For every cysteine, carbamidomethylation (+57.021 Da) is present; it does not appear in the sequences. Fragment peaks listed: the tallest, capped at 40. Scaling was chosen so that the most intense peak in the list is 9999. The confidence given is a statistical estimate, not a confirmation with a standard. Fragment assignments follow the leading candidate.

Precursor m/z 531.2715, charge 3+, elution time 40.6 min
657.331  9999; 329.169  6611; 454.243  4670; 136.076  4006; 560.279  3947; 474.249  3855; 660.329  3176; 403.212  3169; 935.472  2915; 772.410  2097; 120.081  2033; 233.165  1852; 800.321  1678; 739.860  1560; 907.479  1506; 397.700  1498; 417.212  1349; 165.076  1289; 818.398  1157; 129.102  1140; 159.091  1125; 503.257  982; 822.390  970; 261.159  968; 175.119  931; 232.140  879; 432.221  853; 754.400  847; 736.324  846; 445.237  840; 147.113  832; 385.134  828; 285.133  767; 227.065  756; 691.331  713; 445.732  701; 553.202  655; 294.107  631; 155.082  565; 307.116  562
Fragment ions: 120.081 [immonium F], 136.076 [immonium Y], 155.082 [int PG], 175.119 [y1], 232.140 [y2], 329.169 [y7 2+], 432.221 [y4], 503.257 [y5], 560.279 [y6], 657.331 [y7], 691.331 [y13 2+], 739.860 [y14 2+], 754.400 [b7-H2O], 772.410 [b7], 907.479 [a8], 935.472 [b8]
Best candidate: LPFRGNSYPGAAEGR
Certainty: 99%
Mods: none | Calculated monoisotopic mass: 1590.7903 Da | Mass error: +1.5 ppm | Intensity explained: 53% | Source protein: Zinc finger protein 629 (ZNF629, Q9UEG4) | Protein positions: 619-633 | Precursor neutral mass: 1590.793 Da

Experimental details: This one is from Homo sapiens. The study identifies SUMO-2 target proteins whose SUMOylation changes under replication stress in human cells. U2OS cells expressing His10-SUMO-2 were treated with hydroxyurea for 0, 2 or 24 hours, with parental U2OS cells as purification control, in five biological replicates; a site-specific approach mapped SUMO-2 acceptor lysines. Sample conditions: strain: U2OS; treatment: untreated; time: 0 h; extract: His10-SUMO-2 conjugate purification (denaturing). The protein sample was treated with trypsin for digestion. The experiment used HCD for fragmentation.